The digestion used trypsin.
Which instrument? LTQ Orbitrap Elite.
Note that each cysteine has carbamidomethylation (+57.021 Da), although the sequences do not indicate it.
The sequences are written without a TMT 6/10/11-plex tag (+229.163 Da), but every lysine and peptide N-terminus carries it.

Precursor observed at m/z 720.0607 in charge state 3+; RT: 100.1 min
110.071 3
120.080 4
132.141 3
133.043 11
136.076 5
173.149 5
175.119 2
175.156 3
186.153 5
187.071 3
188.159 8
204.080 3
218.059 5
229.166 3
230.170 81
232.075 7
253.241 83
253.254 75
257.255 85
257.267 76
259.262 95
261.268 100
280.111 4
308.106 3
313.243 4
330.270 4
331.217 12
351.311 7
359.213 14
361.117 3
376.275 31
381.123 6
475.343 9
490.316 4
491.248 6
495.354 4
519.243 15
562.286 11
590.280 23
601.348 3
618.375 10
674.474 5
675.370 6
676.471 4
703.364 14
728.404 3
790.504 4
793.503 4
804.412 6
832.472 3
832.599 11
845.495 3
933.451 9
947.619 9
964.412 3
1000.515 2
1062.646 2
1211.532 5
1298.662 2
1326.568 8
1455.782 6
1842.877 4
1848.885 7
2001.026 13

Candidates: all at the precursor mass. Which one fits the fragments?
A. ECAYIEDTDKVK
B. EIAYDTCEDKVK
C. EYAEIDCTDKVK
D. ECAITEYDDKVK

(D)
The b and y ion matches total 9 for A, 7 for B, 7 for C and 14 for D.

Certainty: 0.99
Labelled peaks:
  133.043 imm(C(cam))
  136.076 imm(Y)
  230.170 tag ion
  331.217 a1
  359.213 b1
  376.275 y1
  475.343 y2
  491.248 a2
  519.243 b2
  562.286 a3
  590.280 b3
  675.370 a4
  703.364 b4
  728.404 y8++
  804.412 b5
  832.599 y3
  933.451 b6
  947.619 y4
  1062.646 y5
  1211.532 b8
  1326.568 b9